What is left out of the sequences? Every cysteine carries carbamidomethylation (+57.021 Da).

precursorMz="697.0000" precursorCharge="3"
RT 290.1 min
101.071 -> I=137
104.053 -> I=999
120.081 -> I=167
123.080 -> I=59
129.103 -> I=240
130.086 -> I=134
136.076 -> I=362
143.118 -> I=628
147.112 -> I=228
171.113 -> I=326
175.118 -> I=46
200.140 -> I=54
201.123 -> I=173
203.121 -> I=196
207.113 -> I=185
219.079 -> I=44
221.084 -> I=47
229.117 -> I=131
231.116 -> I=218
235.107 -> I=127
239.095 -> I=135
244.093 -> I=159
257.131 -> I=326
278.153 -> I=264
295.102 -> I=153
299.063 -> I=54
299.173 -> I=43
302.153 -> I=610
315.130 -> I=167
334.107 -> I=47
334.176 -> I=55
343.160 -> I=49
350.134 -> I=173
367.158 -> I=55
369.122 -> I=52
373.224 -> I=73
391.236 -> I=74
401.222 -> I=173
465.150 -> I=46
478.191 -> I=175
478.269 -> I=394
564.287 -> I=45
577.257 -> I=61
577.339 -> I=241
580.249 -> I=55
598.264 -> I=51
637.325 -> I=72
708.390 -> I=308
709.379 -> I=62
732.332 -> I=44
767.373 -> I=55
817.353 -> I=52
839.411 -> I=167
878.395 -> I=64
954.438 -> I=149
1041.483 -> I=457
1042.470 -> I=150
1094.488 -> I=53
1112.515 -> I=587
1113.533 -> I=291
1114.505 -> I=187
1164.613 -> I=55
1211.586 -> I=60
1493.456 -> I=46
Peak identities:
147.112,y1 +K
278.153,y2 +M
391.236,y3 +L
478.269,y4 +S
577.339,y5 +V
708.390,y6 +M
839.411,y7 +M
954.438,y8 +D
1041.483,y9 +S
1112.515,y10 +A
1211.586,y11 +V
171.113,b2 +GL
302.153,b3 +M
401.222,b4 +V
564.287,b5 +Y
878.395,b8 +AN(+0.98)Q
129.103,y1-H2O
130.086,y1-NH3
373.224,y3-H2O
1094.488,y10-H2O
732.332,b7-H2O
143.118,a2
201.123,int SL
203.121,int MV-CO
207.113,int YA-CO
231.116,int MV
235.107,int YA
244.093,int N(+0.98)Q
299.173,int QVA
315.130,int AN(+0.98)Q
334.107,int SDM
334.176,int VYA
343.160,int N(+0.98)QV
350.134,int YAN(+0.98)
465.150,int SDMM
478.191,int YAN(+0.98)Q
101.071,Q immonium
104.053,M immonium
136.076,Y immonium
Best match: GLMVYAN(+0.98)QVASDMMVSLMK
Confidence: moderate, 75%
Alternatives: GLMVYANQ(+0.98)VASDMMVSLMK - very low, 25%
Taxon: Homo sapiens

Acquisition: Species of origin: Homo sapiens. Recorded for this sample: material: ejaculated spermatozoa. The proteins were cleaved with trypsin. Ions fragmented via HCD.